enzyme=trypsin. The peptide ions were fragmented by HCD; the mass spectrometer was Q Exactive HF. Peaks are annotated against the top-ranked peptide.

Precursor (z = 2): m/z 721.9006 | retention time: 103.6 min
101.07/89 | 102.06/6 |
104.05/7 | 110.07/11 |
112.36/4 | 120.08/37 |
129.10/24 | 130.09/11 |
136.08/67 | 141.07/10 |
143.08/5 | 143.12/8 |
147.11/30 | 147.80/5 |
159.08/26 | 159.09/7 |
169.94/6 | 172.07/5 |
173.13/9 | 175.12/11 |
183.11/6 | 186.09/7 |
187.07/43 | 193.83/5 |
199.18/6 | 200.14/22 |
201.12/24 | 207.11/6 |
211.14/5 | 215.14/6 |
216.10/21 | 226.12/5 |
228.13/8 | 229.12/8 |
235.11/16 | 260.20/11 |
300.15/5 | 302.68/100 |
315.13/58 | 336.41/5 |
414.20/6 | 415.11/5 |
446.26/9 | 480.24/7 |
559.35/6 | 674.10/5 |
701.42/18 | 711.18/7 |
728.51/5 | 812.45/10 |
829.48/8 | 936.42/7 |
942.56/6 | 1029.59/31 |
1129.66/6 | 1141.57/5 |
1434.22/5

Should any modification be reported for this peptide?
Modifications to report: none.

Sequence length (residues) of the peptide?
14 amino acid residues.

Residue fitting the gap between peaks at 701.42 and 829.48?
The gap amounts to 128.06; the matching residue is glutamine (Q) at residue mass 128.06.

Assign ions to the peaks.
147.11 y1
260.20 y2
446.26 y4
559.35 y5
701.42 y7
829.48 y8
942.56 y9
1029.59 y10
187.07 b2
315.13 b3
414.20 b4
129.10 y1-H2O
130.09 y1-NH3
812.45 y8-NH3
159.08 a2
300.15 int. ALD
101.07 immonium Q
102.06 immonium E

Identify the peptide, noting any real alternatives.
GEQVSLQAALDALK (0.99)